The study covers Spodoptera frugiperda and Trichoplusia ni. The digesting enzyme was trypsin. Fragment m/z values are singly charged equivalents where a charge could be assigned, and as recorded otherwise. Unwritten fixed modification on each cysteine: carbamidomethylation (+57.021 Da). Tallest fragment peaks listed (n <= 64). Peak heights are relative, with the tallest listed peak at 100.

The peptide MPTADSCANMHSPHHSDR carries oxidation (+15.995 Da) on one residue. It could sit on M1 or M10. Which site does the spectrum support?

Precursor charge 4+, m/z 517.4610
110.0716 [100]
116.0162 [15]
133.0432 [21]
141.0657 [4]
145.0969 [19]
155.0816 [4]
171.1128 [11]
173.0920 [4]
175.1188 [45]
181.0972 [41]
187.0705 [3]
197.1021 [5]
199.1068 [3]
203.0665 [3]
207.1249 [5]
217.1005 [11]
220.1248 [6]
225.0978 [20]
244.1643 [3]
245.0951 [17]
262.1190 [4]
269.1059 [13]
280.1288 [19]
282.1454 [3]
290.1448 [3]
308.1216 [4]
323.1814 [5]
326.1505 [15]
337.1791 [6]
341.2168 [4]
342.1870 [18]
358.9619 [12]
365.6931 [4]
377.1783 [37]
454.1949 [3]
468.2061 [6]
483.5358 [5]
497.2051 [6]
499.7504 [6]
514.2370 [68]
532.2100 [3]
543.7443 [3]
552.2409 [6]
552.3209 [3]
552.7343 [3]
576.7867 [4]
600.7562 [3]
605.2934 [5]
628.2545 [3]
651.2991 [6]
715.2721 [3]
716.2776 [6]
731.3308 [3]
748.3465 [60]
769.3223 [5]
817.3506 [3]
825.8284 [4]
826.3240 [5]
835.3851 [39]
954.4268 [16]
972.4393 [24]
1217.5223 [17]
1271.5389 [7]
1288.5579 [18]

Take b2+ at 245.0951, y10+ at 1217.5223 and y11+ at 1288.5579: this evidence fits M1 and not M10. Site assignment: M1 (M(ox)PTADSCANMHSPHHSDR).

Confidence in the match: 99%
Fragment ions:
m/z 110.0716: imm. H
m/z 133.0432: imm. C(cam)
m/z 145.0969: internal TA-CO
m/z 155.0816: internal TA-H2O
m/z 171.1128: internal PT-CO
m/z 173.0920: internal TA
m/z 175.1188: y1+
m/z 181.0972: b2-CH4SO+
m/z 187.0705: internal AD
m/z 197.1021: internal HS-CO
m/z 199.1068: internal PT
m/z 203.0665: internal DS
m/z 217.1005: a2+
m/z 225.0978: internal HS
m/z 245.0951: b2+
m/z 269.1059: internal MH
m/z 282.1454: b3-CH4SO+
m/z 290.1448: y2+
m/z 326.1505: y5++
m/z 377.1783: y3+
m/z 468.2061: b5-CH4SO+
m/z 483.5358: y12+++
m/z 497.2051: y4-NH3+
m/z 514.2370: y4+
m/z 532.2100: b5+
m/z 552.2409: y9++
m/z 600.7562: y10-NH3++
m/z 651.2991: y5+
m/z 715.2721: b7-CH4SO+
m/z 716.2776: y12-NH3++
m/z 748.3465: y6+
m/z 825.8284: y14++
m/z 826.3240: y14++ isotope
m/z 835.3851: y7+
m/z 954.4268: y8-H2O+
m/z 972.4393: y8+
m/z 1217.5223: y10+
m/z 1271.5389: y11-NH3+
m/z 1288.5579: y11+